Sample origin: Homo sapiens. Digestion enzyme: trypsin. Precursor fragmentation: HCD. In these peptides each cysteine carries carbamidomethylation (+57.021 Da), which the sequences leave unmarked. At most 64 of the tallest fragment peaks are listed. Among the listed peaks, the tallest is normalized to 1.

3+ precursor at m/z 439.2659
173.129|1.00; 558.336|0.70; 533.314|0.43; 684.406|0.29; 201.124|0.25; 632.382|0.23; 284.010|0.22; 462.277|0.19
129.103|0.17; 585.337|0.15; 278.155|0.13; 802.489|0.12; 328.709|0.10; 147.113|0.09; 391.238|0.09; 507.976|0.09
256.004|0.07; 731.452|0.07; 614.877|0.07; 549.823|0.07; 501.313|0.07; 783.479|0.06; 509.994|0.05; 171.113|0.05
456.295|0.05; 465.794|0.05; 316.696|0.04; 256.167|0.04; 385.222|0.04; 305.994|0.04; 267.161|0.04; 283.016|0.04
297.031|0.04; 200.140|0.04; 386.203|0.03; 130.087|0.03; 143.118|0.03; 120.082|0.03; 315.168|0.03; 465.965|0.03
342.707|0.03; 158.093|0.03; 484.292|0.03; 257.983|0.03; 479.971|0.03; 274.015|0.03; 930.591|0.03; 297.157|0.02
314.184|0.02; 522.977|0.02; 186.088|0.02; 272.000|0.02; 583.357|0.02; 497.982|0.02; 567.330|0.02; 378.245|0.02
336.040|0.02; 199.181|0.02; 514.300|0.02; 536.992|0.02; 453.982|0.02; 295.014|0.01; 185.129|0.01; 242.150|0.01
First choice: SLNAKAVVAALMK
Certainty: very strong
Mods: none; Elemental formula: C58H106N16O16S; Precursor error: +5.0 ppm; Intensity explained: 82%; From protein: Signal recognition particle receptor subunit alpha (SRPRA, P08240); Species: Homo sapiens; Precursor neutral mass: 1314.776 Da
Interpreted peaks: 173.129 -> a2+ | 558.336 -> y11++ | 533.314 -> y5+ | 684.406 -> b7+ | 201.124 -> b2+ | 632.382 -> y6+ | 462.277 -> y4+ | 129.103 -> y1-H2O+ | 585.337 -> b6+ | 278.155 -> y2+ | 802.489 -> y8+ | 147.113 -> y1+ | 391.238 -> y3+ | 731.452 -> y7+ | 614.877 -> y12++ | 549.823 -> y11-NH3++ | 501.313 -> y10++ | 783.479 -> b8+ | 171.113 -> internal-AV | 465.794 -> y9++ | 316.696 -> y6++ | 256.167 -> internal-AAL | 385.222 -> internal-NAKA | 267.161 -> y5++ | 200.140 -> internal-AK | 386.203 -> b4+ | 130.087 -> y1-NH3+ | 143.118 -> internal-AV-CO | 315.168 -> b3+ | 342.707 -> b7++ | 158.093 -> internal-NA-CO | 930.591 -> y9+ | 297.157 -> b3-H2O+ | 314.184 -> internal-NAK | 186.088 -> internal-NA | 567.330 -> b6-H2O+ | 514.300 -> b5+ | 185.129 -> internal-AL | 242.150 -> internal-VAA